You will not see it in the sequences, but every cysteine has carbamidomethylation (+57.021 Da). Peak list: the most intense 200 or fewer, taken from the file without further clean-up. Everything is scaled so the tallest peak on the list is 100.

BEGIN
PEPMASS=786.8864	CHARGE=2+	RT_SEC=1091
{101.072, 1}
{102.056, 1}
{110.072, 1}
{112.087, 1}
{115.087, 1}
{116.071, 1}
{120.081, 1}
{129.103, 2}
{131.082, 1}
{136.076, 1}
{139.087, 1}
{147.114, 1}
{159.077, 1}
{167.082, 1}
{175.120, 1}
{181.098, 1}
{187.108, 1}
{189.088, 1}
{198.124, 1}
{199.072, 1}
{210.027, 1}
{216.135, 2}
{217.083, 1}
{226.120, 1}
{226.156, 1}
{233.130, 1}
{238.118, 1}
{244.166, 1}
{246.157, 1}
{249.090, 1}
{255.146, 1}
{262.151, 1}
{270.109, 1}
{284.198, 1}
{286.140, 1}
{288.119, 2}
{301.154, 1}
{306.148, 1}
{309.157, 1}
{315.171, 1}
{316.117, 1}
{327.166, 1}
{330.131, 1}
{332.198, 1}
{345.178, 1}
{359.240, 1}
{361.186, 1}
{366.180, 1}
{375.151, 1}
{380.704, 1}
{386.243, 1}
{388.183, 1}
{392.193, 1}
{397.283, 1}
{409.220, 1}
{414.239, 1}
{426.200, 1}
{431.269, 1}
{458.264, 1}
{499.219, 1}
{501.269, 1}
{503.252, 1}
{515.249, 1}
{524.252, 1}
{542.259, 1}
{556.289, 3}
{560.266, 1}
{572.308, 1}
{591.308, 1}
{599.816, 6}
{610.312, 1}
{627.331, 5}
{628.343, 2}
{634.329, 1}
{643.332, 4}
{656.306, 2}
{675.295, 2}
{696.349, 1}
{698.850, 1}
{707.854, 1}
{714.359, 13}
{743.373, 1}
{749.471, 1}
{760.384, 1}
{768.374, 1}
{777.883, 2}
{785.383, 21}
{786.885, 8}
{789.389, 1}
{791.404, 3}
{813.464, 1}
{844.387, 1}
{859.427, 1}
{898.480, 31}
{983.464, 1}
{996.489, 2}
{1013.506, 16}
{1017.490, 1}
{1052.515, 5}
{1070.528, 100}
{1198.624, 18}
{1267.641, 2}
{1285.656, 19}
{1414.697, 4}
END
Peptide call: SAESKGDLASAFFSR (0.99)
Modified residues: none
Calculated monoisotopic mass: 1571.7580 Da
Explained intensity: 86%
Source protein: PHD-finger domain-containing protein (BN1205_024690, V4ZPR2)
Position in protein: 68-82
Measured neutral mass: 1571.758 Da
Order not shown by the fragments: L8-A9
Fragment matches: 102.056 Imm-E, 112.087 Imm-R-NH3, 120.081 Imm-F, 131.082 a2, 159.077 b2, 175.120 y1, 189.088 internal ES-CO, 198.124 internal SK-H2O, 199.072 internal ES-H2O, 216.135 internal SK, 217.083 internal ES, 262.151 y2, 270.109 b3-H2O, 286.140 internal GDL, 288.119 b3, 301.154 internal KGD, 306.148 internal SAF, 327.166 internal ESK-H2O, 345.178 internal ESK, 366.180 internal AFF, 375.151 b4, 388.183 internal SKGD, 392.193 y3-NH3, 409.220 y3, 503.252 b5, 542.259 b6-H2O, 556.289 y4, 560.266 b6, 591.308 y11-NH3++, 599.816 y11++, 627.331 y5, 634.329 y12-H2O++, 643.332 y12++, 675.295 b7, 696.349 y6-H2O, 698.850 y13-H2O++, 707.854 y13++, 714.359 y6, 743.373 y14++, 768.374 y7-NH3, 777.883 p-H2O++, 786.885 p++, 898.480 y8, 996.489 y9-NH3, 1013.506 y9, 1017.490 b11, 1052.515 y10-H2O, 1070.528 y10, 1198.624 y11, 1267.641 y12-H2O, 1285.656 y12, 1414.697 y13

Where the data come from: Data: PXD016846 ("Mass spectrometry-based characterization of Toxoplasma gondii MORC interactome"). Species listed for the study: Toxoplasma gondii RH and Toxoplasma gondii PRU. The sample: genotype: HA-Flag-tagged MORC, ku80 knockout; material: parasite cell extract, affinity purified eluate gel band; treatment: anti-FLAG pull-down of MORC. Proteolytic enzyme: trypsin.